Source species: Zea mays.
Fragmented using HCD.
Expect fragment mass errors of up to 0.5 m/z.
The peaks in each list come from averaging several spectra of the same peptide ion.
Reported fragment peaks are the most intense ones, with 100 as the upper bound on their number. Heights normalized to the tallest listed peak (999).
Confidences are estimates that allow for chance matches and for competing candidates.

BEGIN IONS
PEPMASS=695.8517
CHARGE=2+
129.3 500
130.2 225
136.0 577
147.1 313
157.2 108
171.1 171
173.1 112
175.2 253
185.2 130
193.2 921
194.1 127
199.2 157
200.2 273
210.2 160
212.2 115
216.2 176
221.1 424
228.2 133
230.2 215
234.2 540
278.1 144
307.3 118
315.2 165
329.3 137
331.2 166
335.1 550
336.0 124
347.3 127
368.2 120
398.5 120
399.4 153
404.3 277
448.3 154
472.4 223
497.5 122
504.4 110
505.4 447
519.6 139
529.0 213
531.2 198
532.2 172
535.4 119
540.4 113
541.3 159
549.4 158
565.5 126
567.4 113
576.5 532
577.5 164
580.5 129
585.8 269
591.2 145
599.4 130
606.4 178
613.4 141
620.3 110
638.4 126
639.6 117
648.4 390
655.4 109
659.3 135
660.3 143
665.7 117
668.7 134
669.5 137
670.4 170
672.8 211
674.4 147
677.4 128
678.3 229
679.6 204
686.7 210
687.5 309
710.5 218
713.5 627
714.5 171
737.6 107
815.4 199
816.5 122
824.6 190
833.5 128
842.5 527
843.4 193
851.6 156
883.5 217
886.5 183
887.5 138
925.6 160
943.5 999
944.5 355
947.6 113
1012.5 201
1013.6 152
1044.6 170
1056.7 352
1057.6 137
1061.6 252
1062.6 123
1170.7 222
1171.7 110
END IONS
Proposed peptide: GYNLTEHATGLSK
How sure: very high
PTMs: none
Calculated mass: 1389.6888 Da
Bond coverage: 11 of 12
Order taken from the database: G1-Y2
Assigned peaks: 136.0 -> imm Y, 147.1 -> y1, 193.2 -> a2, 221.1 -> b2, 234.2 -> y2, 307.3 -> a3, 329.3 -> y3-H2O, 335.1 -> b3, 347.3 -> y3, 404.3 -> y4, 448.3 -> b4, 472.4 -> y9++, 505.4 -> y5, 529.0 -> y10++, 549.4 -> b5, 576.5 -> y6, 577.5 -> y6 M+1, 585.8 -> y11++, 660.3 -> b6-H2O, 678.3 -> b6, 713.5 -> y7, 714.5 -> y7 M+1, 815.4 -> b7, 816.5 -> b7 M+1, 842.5 -> y8, 843.4 -> y8 M+1, 886.5 -> b8, 943.5 -> y9, 944.5 -> y9 M+1, 1044.6 -> b10, 1056.7 -> y10, 1057.6 -> y10 M+1, 1170.7 -> y11, 1171.7 -> y11 M+1